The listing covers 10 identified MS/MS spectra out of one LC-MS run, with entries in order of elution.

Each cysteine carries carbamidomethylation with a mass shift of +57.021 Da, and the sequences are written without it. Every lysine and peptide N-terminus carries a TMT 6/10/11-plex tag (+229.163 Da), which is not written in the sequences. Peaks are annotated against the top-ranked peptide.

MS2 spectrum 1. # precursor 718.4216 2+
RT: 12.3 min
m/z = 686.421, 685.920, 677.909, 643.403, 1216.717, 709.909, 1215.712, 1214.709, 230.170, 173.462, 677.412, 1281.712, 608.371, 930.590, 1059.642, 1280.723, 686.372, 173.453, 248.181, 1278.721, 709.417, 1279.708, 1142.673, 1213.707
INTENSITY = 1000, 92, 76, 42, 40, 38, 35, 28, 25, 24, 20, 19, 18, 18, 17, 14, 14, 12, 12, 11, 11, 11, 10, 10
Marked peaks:
- 686.42: precursor-CH4SO++
- 709.91: precursor-NH3++
- 230.17: tag ion
- 930.59: y6
- 1059.64: y7
- 709.42: precursor-H2O++
What it could be:
* M[+15.9949]ESTIKPR, probability 90%

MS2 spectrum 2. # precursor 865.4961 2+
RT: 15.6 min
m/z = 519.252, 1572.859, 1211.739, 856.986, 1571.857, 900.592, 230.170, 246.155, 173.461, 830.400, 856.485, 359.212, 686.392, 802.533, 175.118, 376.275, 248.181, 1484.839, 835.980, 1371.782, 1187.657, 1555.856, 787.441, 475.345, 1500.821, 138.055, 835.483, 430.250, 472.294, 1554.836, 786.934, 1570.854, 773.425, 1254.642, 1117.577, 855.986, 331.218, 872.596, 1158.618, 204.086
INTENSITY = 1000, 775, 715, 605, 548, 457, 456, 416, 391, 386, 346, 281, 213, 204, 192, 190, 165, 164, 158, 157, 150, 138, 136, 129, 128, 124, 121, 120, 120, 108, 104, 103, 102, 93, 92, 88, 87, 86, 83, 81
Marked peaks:
- 519.25: y5
- 1211.74: b7
- 856.99: precursor-NH3++
- 900.59: b4
- 230.17: tag ion
- 246.16: y2
- 830.40: y8
- 856.49: precursor-H2O++
- 359.21: b1
- 686.39: y11++
- 175.12: y1
- 1484.84: b10
- 1371.78: y11
- 1187.66: y9
- 1555.86: b11
- 430.25: b2
- 331.22: a1
- 872.60: a4
What it could be:
* EALKPVDSGEAR, probability 99%

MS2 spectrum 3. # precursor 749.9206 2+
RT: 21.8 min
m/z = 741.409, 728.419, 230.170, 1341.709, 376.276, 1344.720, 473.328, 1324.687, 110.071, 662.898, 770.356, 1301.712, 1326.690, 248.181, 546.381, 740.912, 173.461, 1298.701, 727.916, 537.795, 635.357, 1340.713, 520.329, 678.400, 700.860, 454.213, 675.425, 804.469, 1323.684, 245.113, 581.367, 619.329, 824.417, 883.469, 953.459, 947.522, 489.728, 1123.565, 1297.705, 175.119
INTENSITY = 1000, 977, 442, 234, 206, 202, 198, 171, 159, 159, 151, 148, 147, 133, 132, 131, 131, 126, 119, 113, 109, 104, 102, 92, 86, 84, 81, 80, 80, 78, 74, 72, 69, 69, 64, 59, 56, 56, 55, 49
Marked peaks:
- 741.41: precursor-NH3++
- 230.17: tag ion
- 376.28: y1
- 546.38: y3
- 740.91: precursor-H2O++
- 675.43: y4
- 824.42: b5
- 953.46: b6
- 1123.57: b8
What it could be:
* CYLASEGLK, probability 90%

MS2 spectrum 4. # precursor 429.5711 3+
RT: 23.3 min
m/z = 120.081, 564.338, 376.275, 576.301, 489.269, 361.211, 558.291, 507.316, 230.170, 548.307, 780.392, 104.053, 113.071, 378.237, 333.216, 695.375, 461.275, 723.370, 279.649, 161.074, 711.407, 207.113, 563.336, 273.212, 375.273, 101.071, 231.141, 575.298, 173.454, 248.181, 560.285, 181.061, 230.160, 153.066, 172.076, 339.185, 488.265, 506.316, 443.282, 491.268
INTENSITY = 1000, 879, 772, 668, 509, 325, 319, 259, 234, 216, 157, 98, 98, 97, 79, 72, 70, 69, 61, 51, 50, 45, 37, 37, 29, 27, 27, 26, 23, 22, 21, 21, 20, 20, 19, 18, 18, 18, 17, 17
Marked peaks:
- 120.08: imm. F
- 564.34: y3
- 376.28: y1
- 576.30: b3
- 489.27: b2
- 361.21: b1
- 558.29: b3-H2O
- 507.32: y2
- 230.17: tag ion
- 548.31: a3
- 780.39: b5
- 104.05: imm. M
- 333.22: a1
- 695.38: a4
- 461.28: a2
- 723.37: b4
- 711.41: y4
- 101.07: imm. Q
What it could be:
* MQSFGMK, probability 99%

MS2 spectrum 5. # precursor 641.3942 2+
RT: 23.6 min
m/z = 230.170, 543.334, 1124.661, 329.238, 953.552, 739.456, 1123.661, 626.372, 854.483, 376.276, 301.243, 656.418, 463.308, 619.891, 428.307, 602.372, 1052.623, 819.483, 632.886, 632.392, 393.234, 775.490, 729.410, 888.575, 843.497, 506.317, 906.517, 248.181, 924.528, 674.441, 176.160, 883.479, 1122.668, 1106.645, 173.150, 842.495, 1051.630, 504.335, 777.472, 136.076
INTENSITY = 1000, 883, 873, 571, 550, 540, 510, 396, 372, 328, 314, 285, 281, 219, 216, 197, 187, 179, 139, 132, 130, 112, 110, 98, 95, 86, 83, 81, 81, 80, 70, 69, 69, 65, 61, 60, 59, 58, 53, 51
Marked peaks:
- 230.17: tag ion
- 543.33: b3
- 329.24: b1
- 953.55: y6
- 739.46: y4
- 626.37: y3
- 854.48: y5
- 376.28: y1
- 301.24: a1
- 656.42: b4
- 463.31: y2
- 428.31: b2
- 819.48: b5
- 632.89: precursor-NH3++
- 632.39: precursor-H2O++
- 906.52: b6
- 136.08: imm. Y
What it could be:
* VVDIYSK, probability 99%

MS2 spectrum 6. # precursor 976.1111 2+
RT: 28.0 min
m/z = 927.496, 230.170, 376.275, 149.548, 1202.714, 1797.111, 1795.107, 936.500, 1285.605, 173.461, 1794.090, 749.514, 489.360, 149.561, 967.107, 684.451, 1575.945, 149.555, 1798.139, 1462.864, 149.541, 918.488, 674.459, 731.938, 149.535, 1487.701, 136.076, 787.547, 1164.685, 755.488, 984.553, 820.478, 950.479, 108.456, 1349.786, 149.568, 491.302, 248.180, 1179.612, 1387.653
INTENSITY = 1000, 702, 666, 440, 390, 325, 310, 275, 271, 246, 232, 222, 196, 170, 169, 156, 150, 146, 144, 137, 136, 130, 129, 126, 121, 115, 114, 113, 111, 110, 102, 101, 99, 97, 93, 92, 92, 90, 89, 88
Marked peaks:
- 230.17: tag ion
- 376.28: y1
- 1202.71: b7
- 749.51: y4
- 489.36: y2
- 967.11: precursor-H2O++
- 1575.95: b10
- 1462.86: b9
- 674.46: b2
- 731.94: b9++
- 787.55: b3
- 1164.69: y8
- 1349.79: b8
What it could be:
* SKISVNDFIIK, probability 99%

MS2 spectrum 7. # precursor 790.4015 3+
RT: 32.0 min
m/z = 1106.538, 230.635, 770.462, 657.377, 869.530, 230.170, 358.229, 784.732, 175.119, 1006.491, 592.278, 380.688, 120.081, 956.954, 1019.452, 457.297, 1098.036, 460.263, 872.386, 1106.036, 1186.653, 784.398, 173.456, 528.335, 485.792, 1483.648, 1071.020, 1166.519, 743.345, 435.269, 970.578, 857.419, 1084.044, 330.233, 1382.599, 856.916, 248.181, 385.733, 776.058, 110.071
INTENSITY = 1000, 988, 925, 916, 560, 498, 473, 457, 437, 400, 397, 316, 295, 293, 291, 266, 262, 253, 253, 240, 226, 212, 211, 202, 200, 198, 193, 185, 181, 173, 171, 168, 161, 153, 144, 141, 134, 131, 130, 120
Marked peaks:
- 230.64: y3++
- 770.46: b5
- 657.38: b4
- 869.53: b6
- 230.17: tag ion
- 358.23: b1
- 784.73: precursor-NH3+++
- 175.12: y1
- 1006.49: y17++
- 592.28: y9++
- 380.69: y6++
- 120.08: imm. F
- 956.95: y16++
- 1019.45: y8-NH3
- 457.30: b2
- 1098.04: b17++
- 460.26: y3
- 872.39: y7-NH3
- 1186.65: b9
- 784.40: precursor-H2O+++
- 528.34: b3
- 1483.65: y12-NH3
- 1166.52: y9-NH3
- 743.35: y6-NH3
- 970.58: b7
- 857.42: y14++ iso1
- 330.23: a1
- 1382.60: y11-NH3
- 856.92: y14++
What it could be:
* QVAELVTSEFFEQGDRER, probability 99%

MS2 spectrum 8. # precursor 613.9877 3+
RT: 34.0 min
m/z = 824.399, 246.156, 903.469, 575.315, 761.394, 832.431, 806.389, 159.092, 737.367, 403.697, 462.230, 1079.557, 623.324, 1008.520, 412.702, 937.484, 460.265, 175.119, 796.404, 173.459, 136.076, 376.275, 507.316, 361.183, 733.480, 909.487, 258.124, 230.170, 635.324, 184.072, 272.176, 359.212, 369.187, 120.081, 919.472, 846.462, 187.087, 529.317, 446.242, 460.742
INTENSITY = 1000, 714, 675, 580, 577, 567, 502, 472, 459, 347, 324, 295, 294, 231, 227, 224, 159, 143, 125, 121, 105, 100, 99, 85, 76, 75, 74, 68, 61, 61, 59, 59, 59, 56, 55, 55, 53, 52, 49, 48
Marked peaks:
- 824.40: b5
- 246.16: y2
- 903.47: y8
- 575.32: y5
- 761.39: y6
- 832.43: y7
- 806.39: b5-H2O
- 159.09: imm. W
- 737.37: b4
- 462.23: y4
- 1079.56: b8
- 623.32: b3
- 1008.52: b7
- 937.48: b6
- 460.27: b2
- 175.12: y1
- 796.40: a5
- 136.08: imm. Y
- 361.18: y3
- 909.49: a6
- 258.12: internal AW
- 230.17: tag ion
- 359.21: b1
- 919.47: b6-H2O
What it could be:
* ETYNSLAAWLTDAR, probability 99%

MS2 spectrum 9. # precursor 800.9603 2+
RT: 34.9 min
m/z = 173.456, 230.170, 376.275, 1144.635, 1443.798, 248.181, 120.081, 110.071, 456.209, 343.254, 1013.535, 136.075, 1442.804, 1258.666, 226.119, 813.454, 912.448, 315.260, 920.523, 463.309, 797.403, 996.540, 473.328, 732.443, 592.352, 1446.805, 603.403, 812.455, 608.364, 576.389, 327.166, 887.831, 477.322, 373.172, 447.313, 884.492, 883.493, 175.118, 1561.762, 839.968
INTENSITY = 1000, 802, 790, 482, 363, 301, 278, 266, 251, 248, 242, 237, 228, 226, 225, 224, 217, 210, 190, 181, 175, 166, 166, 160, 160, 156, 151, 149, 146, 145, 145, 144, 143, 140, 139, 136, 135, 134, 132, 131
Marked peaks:
- 230.17: tag ion
- 376.28: y1
- 120.08: imm. F
- 343.25: b1
- 1258.67: y8
- 912.45: b5
- 315.26: a1
- 463.31: y2
- 576.39: y3
What it could be:
* IFFCDILSK, probability 99%

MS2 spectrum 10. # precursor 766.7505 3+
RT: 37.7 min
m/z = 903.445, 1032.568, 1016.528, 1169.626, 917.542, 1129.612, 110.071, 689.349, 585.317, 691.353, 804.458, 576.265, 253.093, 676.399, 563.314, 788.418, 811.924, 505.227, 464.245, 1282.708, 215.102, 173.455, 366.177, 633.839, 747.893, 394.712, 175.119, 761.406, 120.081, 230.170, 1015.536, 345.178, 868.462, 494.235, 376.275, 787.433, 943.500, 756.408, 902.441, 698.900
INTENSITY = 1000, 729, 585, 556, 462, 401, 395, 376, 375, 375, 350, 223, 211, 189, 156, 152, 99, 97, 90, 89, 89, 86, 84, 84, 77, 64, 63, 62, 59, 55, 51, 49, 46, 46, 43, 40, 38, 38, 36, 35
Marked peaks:
- 903.45: b6
- 1032.57: y9
- 1016.53: b7
- 1169.63: y10
- 917.54: y8
- 1129.61: b8
- 110.07: imm. H
- 689.35: b4
- 585.32: y10++
- 691.35: b10++
- 804.46: y7
- 576.27: b3
- 253.09: internal HD
- 676.40: y6
- 563.31: y5
- 788.42: b5
- 811.92: b12++
- 505.23: b2
- 464.25: y4
- 1282.71: y11
- 215.10: internal VD
- 366.18: internal IHD
- 633.84: b9++
- 747.89: b11++
- 175.12: y1
- 230.17: tag ion
- 1015.54: y9-NH3
- 868.46: b13++
- 494.24: internal HDIQ
- 787.43: y7-NH3
What it could be:
* CDAIVDLIHDIQIVSTTR, probability 99%

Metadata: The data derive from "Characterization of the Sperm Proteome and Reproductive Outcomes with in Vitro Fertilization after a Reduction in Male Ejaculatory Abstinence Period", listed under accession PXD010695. Sample origin: Homo sapiens. Recorded for this sample: material: sperm from semen; clinical group: normal. Digestion enzyme: trypsin. The instrument in this experiment was Orbitrap Fusion; ions were fragmented by HCD.